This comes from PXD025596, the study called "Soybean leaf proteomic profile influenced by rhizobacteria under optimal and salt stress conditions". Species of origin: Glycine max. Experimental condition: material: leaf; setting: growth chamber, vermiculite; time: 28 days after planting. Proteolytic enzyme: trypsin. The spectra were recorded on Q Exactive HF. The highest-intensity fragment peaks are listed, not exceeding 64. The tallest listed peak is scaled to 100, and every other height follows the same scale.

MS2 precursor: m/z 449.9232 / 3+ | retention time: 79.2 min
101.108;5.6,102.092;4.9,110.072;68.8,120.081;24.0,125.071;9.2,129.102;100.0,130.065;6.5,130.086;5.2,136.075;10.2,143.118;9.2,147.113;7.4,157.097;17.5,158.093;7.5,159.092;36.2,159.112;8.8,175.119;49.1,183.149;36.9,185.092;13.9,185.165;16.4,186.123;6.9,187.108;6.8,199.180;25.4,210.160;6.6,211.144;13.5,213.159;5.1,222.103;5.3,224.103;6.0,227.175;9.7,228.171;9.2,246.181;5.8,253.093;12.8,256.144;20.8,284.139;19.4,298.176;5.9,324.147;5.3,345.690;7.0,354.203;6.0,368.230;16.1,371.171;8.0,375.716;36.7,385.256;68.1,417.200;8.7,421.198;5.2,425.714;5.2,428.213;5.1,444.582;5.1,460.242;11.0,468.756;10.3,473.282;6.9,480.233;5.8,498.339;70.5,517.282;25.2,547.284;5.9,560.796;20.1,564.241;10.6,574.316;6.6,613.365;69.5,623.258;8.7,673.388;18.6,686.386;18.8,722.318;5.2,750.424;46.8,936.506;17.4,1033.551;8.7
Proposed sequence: KVSPWHDIPLR, probability 99%
Formula: C63H98N18O15; Monoisotopic mass: 1346.7459 Da; Error: +1.4 ppm; Intensity explained: 64%; Cleavages seen: 8 of 10; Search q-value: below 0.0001; Observed mass: 1346.748 Da; Order taken from the database: K1-V2, P9-L10
Fragment assignments:
101.108: a1
110.072: immonium H
157.097: int(SP-CO)
158.093: y1-NH3
159.092: immonium W
159.112: int(VS-CO)
175.119: y1
185.092: int(SP)
187.108: int(VS)
210.160: b2-H2O
211.144: b2-NH3
228.171: b2
253.093: int(HD)
256.144: int(PW-CO)
284.139: int(PW)
298.176: b3-NH3
324.147: int(WH)
368.230: y3-NH3
371.171: int(SPW)
375.716: y6^2+
385.256: y3
417.200: b7-NH3^2+
421.198: int(PWH)
425.714: b7^2+
460.242: y7-NH3^2+
468.756: y7^2+
498.339: y4
517.282: y8^2+
560.796: y9^2+
613.365: y5
750.424: y6
936.506: y7
1033.551: y8